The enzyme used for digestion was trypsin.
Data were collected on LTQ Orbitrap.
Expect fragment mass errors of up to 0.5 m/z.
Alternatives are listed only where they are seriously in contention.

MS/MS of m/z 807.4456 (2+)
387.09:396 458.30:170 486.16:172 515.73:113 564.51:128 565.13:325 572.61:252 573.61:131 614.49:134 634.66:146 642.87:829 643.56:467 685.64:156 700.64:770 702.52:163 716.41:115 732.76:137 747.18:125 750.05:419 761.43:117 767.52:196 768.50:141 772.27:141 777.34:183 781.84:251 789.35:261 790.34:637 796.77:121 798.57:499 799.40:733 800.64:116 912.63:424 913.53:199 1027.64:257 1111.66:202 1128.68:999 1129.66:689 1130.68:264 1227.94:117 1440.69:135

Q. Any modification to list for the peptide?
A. None.

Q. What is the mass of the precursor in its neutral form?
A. Result 1612.877 Da; calc: (m/z − 1.00728) × 2.

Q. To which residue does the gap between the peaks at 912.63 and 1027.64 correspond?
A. The spacing of 115.01 matches aspartate (D), whose residue mass is 115.03.

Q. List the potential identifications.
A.
1. DVDGVTDINLGKLVR - secure

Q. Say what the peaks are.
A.
ion	m/z
y5	572.61
y6	685.64
y7	799.40
y8	912.63
y9	1027.64
y10	1128.68
y10++	565.13
y11	1227.94
y12++	642.87
y13++	700.64
y14++	750.05
b5	486.16
b7	702.52
y10-NH3	1111.66
a5	458.30
b4 or y3	387.09
y11++ or b12++	614.49
precursor-H2O++	798.57
y8 isotope	913.53
y10 isotope	1129.66

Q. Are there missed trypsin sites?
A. 1, namely after K12.

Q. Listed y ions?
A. y5, y6, y7, y8, y9, y10, y11, y12, y13 and y14.

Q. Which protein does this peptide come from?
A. Monofunctional C1-tetrahydrofolate synthase, mitochondrial (Mthfd1l, Q3V3R1), residues 177 to 191.